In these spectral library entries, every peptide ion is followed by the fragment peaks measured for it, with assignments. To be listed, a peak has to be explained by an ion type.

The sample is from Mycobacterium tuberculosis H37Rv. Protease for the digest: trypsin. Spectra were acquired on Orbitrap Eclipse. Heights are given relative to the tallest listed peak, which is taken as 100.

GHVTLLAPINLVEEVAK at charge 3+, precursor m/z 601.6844
129.1026	31	y1-H2O
147.1132	11	y1
200.1390	9	y2-H2O
218.1512	10	y2
294.1563	14	b3
325.1896	20	int(PIN)
358.1614	14	int(VEE)
395.2361	12	b8++
490.2845	11	b5-H2O
508.2896	18	b5
556.3224	11	y10++
556.8276	14	b11-NH3++
575.3110	29	y5
621.3758	30	b6
674.3781	47	y6
692.4133	100	b7
787.4556	16	y7
884.4876	11	y8-NH3
901.5037	67	y8
1111.6501	13	y10
Posterior probability: 99%

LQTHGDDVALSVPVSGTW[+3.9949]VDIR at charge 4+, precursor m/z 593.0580
175.1186	22	y1
284.1606	7	int(SVP)
288.2031	46	y2
296.1976	9	int(VPV)
403.2307	10	y3
433.7081	5	b8++
469.2243	7	b9++
502.3018	16	y4
558.2996	16	y10-H2O++
560.2767	12	b11-H2O++
567.3029	30	y10++
692.3706	15	y5
751.3810	11	b15-H2O++
767.3357	18	b7
793.4173	5	y6
848.3938	6	b8-H2O
850.4423	17	y7
866.4038	26	b8
919.4592	12	y8-H2O
937.4615	100	y8
1036.5427	11	y9
1119.5444	22	b11-H2O
1133.5801	21	y10
1218.6067	6	b12-H2O
Posterior probability: 90%

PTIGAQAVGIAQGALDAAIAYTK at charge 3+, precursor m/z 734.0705
136.0757	17	imm Y
482.2611	52	y4
568.3090	30	b6
639.3513	27	b7
666.3868	47	y6
737.4208	41	y7
738.4205	42	b8
795.4404	71	b9
852.4493	87	y8
908.5242	47	b10
1093.5861	100	y11
1235.6842	51	b14
Posterior probability: 99%